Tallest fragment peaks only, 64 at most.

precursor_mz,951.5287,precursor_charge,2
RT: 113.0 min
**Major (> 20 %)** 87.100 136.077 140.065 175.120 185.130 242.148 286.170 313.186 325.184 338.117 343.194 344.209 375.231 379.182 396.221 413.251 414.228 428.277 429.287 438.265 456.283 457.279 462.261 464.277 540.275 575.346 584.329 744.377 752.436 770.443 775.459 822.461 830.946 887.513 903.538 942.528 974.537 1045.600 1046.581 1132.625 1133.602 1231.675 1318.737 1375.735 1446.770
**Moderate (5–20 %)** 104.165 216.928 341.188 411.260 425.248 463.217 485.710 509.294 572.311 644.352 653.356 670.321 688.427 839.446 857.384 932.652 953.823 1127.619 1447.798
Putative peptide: GALTIAGSVSAAQSLISSLR
ID confidence: high
Modified residues: none
Intensity explained: 58%
Bond coverage: 17 of 19
Protein: Proteasome subunit beta (psmB, I3R519)
Protein positions: 90-109
Species: Haloferax mediterranei
Observed mass: 1901.043 Da
Peak labels: 175.120 [y1], 242.148 [b3], 325.184 [b4-H2O], 343.194 [b4], 375.231 [y3], 438.265 [b5-H2O], 456.283 [b5], 462.261 [y4], 575.346 [y5], 584.329 [b7], 653.356 [b8-H2O], 688.427 [y6], 752.436 [b9-H2O], 770.443 [b9], 775.459 [y7], 822.461 [y17-NH3++], 830.946 [y17++], 839.446 [b10-H2O], 887.513 [y18++], 903.538 [y8], 942.528 [precursor-H2O++], 974.537 [y9], 1045.600 [y10], 1127.619 [b13], 1132.625 [y11], 1231.675 [y12], 1318.737 [y13], 1375.735 [y14], 1446.770 [y15]

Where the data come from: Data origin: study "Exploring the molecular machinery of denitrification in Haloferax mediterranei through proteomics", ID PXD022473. The sample was taken from Haloferax mediterranei ATCC 33500. The sample: strain: R-4 (ATCC 33500); material: membrane fraction (detergent micelles); genotype: wild type; treatment: anaerobic with 50 mM nitrate (denitrifying); time: 6 days anaerobic incubation; medium: 20% salt water with 0.5% yeast extract; extract: Triton X-100 solubilised membrane proteins; method: reversed-phase peptide LC, positive ESI QTOF, Auto MS/MS. For digestion, trypsin was used. MS/MS fragmentation: CID.